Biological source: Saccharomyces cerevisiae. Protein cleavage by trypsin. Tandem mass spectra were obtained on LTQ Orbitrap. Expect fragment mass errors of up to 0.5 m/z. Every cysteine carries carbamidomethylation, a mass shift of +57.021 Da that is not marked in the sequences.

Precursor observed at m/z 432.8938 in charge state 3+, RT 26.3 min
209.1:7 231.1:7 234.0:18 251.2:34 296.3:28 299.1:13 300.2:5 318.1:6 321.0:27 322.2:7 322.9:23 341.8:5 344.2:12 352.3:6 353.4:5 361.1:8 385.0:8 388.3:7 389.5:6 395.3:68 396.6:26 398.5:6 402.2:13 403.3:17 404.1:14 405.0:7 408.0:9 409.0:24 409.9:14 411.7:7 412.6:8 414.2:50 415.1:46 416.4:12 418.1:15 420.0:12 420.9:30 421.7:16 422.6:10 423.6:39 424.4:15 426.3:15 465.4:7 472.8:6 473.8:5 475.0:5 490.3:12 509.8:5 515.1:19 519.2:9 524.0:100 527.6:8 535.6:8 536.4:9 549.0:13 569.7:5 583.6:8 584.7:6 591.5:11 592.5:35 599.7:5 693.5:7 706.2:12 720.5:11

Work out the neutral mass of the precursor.
A neutral mass of 1295.660 Da follows from (m/z − 1.00728) × 3.

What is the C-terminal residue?
Lysine, written K.

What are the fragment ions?
251.2,b2
296.3,y5++
395.3,y9+++ or b6-H2O++
414.2,b3
472.8,b7++
490.3,y4
524.0,y8++
591.5,y5
592.5,y9++
706.2,b5
720.5,y6

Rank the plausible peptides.
#1 IHYYETHLSK(+6) - near certain

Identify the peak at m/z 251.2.
m/z 251.2 is assigned as b2, that is, the first 2 residues (IH), charge 1+.

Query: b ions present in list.
b2, b3, b5 and b7.

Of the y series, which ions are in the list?
y4, y5, y6, y8 and y9.

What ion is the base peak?
Ion: y8++. m/z: 524.0. Corresponds to the last 8 residues (YYETHLSK), charge 2+.